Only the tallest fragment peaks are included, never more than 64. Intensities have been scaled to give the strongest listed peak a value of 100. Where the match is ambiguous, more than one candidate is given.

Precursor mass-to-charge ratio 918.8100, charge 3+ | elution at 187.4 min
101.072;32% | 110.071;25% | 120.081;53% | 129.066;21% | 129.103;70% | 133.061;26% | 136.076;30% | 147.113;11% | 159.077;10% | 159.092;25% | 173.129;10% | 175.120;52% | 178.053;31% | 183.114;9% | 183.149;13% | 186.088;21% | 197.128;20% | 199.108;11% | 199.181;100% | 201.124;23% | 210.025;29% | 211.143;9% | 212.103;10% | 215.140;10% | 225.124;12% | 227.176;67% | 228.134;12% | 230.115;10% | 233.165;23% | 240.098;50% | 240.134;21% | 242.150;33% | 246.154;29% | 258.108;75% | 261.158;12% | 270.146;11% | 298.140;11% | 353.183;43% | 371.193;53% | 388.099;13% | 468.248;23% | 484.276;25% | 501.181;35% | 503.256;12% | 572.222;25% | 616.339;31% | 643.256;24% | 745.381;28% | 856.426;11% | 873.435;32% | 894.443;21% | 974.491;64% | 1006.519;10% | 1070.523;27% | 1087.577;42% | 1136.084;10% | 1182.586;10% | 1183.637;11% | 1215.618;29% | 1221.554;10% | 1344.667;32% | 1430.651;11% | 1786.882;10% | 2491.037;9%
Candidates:
1. LLEQLQEIGQ[Deamidated]EKEQLTQELQEAR, probability 0.80
2. LLEQLQ[Deamidated]EIGQEKEQLTQELQEAR, probability 0.15
The site of the modification is ambiguous.
Observed mass: 2753.408 Da
What each peak is, assuming the first:
175.120,y1
246.154,y2
503.256,y4
616.339,y5
745.381,y6
873.435,y7
974.491,y8
1087.577,y9
1215.618,y10
1344.667,y11
894.443,y15²⁺
1136.084,y19²⁺
227.176,b2
484.276,b4
856.426,y7-NH3
1006.519,y17-H2O²⁺
1070.523,y18-H2O²⁺
199.181,a2
353.183,int(LEQ-H2O)
371.193,int(LEQ)
101.072,imm. Q

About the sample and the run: Biological source: Homo sapiens. The sample: material: peripheral blood mononuclear cells; treatment: inflammatory stimulation; extract: cytoplasmic protein fraction; method: Q Exactive, shotgun LC-MS/MS. Protein digestion was performed with trypsin. The data were collected using HCD fragmentation.